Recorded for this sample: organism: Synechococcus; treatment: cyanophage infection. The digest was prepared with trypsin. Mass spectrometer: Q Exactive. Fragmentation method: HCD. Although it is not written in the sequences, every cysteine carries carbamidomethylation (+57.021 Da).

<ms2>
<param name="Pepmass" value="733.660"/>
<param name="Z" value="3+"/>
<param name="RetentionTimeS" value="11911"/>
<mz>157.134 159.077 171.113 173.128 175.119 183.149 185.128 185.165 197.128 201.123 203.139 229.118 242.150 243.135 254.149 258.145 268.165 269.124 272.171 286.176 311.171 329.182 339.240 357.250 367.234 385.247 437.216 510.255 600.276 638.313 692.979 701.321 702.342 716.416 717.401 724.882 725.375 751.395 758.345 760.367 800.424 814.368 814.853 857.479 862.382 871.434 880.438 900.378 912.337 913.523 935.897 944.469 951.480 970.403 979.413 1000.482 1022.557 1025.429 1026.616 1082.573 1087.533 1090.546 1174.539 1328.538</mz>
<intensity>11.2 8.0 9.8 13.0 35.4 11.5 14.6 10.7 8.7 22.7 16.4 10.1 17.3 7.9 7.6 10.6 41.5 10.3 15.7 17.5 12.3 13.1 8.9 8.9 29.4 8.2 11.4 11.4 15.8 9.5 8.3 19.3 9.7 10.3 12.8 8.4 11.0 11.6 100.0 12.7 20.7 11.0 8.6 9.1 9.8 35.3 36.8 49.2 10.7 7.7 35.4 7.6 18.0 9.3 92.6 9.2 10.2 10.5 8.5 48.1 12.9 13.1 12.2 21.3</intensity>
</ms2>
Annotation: 159.077 is internal-SA | 171.113 is internal-GI | 173.128 is internal-IS-CO | 175.119 is y1 | 201.123 is internal-IS | 242.150 is b3 | 243.135 is internal-EI | 258.145 is internal-GIS | 311.171 is b4-H2O | 329.182 is b4 | 437.216 is y3 | 600.276 is y4 | 701.321 is y5 | 758.345 is y6 | 871.434 is y7 | 900.378 is y16(2+) | 935.897 is y17(2+) | 970.403 is y18-H2O(2+) | 979.413 is y18(2+) | 1025.429 is b11 | 1174.539 is y10 | 1328.538 is b14
Likeliest peptide: AGISAGDCASLSSEIGTYFDR + a sodium ion in place of a proton (+21.982 Da) (site open) 90%
Neutral mass: 2197.958 Da